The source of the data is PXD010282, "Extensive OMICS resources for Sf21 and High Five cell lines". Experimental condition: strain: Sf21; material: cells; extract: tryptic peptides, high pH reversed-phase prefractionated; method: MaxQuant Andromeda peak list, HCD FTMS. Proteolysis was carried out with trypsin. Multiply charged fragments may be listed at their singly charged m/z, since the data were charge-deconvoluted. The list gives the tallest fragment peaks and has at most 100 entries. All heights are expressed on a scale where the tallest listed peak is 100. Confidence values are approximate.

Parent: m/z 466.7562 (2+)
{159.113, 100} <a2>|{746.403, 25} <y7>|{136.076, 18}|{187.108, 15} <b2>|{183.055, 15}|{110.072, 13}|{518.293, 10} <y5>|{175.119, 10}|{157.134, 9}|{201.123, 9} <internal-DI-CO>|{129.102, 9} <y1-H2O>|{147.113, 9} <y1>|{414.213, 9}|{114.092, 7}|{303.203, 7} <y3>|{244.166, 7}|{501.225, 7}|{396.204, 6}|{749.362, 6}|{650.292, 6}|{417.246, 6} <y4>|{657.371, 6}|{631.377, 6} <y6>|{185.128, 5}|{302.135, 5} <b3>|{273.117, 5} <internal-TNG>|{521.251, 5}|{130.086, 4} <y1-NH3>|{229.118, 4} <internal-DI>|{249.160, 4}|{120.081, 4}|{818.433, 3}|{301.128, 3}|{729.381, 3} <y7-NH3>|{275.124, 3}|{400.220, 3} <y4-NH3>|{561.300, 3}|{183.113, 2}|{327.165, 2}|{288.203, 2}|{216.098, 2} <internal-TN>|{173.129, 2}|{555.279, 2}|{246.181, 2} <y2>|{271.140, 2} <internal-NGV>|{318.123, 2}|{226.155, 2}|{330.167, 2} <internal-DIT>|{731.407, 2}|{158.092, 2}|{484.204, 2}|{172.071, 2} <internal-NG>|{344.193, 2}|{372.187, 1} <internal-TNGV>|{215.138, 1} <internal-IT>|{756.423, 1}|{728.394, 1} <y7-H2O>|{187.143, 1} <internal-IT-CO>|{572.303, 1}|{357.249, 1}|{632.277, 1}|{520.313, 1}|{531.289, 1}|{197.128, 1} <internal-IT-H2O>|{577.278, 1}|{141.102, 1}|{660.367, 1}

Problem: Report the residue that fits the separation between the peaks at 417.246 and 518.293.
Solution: It works out to 101.047, which fits threonine (T) (residue mass 101.048).

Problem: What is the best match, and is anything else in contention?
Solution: SVDITNGVK
Posterior probability: 99%
Runners-up: none

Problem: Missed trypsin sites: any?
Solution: None.

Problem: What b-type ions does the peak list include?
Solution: b2 and b3.